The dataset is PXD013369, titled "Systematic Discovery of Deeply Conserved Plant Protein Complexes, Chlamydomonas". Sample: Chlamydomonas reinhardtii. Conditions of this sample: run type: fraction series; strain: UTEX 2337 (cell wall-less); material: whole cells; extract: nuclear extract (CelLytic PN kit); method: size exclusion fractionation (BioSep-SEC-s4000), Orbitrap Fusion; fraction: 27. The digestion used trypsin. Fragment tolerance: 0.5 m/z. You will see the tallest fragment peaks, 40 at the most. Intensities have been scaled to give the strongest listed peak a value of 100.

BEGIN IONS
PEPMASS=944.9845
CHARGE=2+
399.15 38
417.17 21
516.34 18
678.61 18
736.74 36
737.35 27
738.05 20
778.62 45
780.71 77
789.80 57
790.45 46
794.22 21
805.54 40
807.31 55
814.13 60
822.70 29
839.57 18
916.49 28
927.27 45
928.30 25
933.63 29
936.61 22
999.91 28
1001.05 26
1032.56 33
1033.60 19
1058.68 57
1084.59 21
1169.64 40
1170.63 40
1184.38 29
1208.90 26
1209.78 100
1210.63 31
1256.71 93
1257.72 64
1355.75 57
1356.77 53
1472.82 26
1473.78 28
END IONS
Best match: YVATVVSHVQQMENGVK (secure, 99%)
Modifications: none
Chemical formula: C82H133N23O26S
Calculated mass: 1887.9513 Da
Cleavages seen: 11 of 16
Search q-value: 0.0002
Protein match: Eukaryotic translation initiation factor 3 subunit B (CHLRE_03g190100v5, A8IRV6)
Position in protein: 575-591
Protein's organism: Chlamydomonas reinhardtii
Observed mass: 1887.954 Da
Order not fixed by the main ion series: Y1-V2, T4-V5, Q11-E13, V16-K17
Ions assigned:
* 805.54 = y(7)
* 933.63 = y(8)
* 1032.56 = y(9)
* 1169.64 = y(10)
* 1256.71 = y(11)
* 1355.75 = y(12)
* 678.61 = y(12)^2+
* 778.62 = y(14)^2+
* 814.13 = y(15)^2+
* 1084.59 = b(10)
* 1472.82 = b(13)
* 794.22 = b(14)^2+
* 822.70 = b(15)^2+
* 916.49 = y(8)-NH3
* 516.34 = b(5)-H2O
* 839.57 = b(8)-H2O
* 417.17 = b(4)-H2O or y(4)
* 1033.60 = y(9) iso1
* 1257.72 = y(11) iso1
* 1356.77 = y(12) iso1
* 1473.78 = b(13) iso1